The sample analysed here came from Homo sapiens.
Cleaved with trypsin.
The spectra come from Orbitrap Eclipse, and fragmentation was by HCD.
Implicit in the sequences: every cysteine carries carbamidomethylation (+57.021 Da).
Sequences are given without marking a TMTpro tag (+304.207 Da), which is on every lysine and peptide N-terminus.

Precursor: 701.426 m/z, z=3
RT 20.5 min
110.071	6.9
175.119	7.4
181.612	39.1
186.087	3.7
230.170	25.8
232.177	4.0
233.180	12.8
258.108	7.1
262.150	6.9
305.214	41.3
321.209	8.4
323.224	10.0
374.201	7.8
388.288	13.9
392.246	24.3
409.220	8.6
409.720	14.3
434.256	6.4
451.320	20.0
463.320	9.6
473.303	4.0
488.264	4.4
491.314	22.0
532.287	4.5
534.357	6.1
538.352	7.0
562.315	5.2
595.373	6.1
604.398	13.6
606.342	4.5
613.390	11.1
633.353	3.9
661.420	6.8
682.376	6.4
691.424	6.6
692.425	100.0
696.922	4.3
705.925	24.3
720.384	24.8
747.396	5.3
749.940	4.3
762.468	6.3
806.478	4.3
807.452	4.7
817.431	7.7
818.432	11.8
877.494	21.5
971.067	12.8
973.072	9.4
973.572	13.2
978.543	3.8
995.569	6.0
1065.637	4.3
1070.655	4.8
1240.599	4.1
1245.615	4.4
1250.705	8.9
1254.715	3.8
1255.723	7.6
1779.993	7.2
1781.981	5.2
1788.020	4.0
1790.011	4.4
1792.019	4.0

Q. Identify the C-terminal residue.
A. The residue is lysine (K).

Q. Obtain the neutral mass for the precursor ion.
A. 2101.256 Da, calculated as (m/z − 1.00728) × 3.

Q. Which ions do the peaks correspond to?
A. 451.320 y1 +K; 538.352 y2 +S; 595.373 y3 +G; 692.425 y4 +P; 613.390 y6^2 +TK; 749.940 y9^2 +GTD; 806.478 y10^2 +L; 392.246 b1 +S; 491.314 b2 +V; 604.398 b3 +L; 661.420 b4 +G; 762.468 b5 +T; 877.494 b6 +D; 978.543 b7 +T; 705.925 b8^2 +K; 473.303 b2-H2O; 696.922 b8-H2O^2; 463.320 a2; 534.357 internal TK; 305.214 cleaved tag

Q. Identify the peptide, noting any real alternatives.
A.
- SVLGTDTKPGSK (confidence 0.99)

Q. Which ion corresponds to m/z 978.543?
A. m/z 978.543 is identified as b7, representing the first 7 residues (SVLGTDT), charge 1+.

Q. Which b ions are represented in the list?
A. b1, b2, b3, b4, b5, b6, b7 and b8.

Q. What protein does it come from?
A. Lysine-specific demethylase 3B (KDM3B, Q7LBC6), residues 573 to 584.

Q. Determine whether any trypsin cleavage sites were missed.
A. No, none.